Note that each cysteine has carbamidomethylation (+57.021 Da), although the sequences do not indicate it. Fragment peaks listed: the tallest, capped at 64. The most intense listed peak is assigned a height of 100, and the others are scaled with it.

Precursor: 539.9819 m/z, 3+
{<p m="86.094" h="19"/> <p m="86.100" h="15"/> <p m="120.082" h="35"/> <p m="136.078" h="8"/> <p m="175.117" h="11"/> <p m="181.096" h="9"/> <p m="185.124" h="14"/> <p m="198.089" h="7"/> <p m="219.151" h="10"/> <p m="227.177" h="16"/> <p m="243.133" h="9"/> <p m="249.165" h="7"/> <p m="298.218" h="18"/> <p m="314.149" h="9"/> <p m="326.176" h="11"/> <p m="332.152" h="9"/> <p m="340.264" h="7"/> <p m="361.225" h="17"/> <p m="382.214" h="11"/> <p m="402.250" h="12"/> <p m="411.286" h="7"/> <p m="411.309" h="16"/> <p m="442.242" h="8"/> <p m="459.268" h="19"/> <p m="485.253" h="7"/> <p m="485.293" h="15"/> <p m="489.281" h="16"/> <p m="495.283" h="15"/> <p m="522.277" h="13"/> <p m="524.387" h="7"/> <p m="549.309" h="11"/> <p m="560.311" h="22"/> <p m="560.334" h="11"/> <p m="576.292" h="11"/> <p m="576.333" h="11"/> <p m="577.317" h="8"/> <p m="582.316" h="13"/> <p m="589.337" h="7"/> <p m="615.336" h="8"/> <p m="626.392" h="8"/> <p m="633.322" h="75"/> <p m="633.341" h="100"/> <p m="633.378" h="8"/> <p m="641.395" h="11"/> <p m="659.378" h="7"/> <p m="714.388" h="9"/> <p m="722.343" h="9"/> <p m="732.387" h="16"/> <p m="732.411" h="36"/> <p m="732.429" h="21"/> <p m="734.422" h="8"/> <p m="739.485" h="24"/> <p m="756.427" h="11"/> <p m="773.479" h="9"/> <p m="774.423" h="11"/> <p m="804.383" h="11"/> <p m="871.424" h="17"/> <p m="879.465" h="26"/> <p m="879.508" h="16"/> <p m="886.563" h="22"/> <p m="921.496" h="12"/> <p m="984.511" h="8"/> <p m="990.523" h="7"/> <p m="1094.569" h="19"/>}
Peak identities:
mz,ion
86.09,imm L/I
120.08,imm F
175.12,y1
298.22,b3
340.26,internal-LLL
361.23,y3
411.31,b4
489.28,y4
524.39,b5
615.34,y6-H2O
633.32,y6
714.39,y7-H2O
732.41,y7
739.49,b7
879.47,y8
886.56,b8
990.52,y9-NH3
1094.57,y10
Peptide candidates:
#1 LALLLSQFVGSQSVR, probability 98%
Formula: C73H124N20O21
Explained intensity: 38%
Bond coverage: 9 of 14
Source protein: Nuclear pore complex protein Nup98-Nup96 (NUP98, P52948)
Position in protein: 1358-1372
Protein's organism: Homo sapiens
Precursor neutral mass: 1616.924 Da
Residues whose order the peaks leave open: L1-L3, S6-Q7, G10-S11, S13-V14

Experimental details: Source species: Homo sapiens. Protein digestion was performed with trypsin. The mass spectrometer used for acquisition was TripleTOF 5600.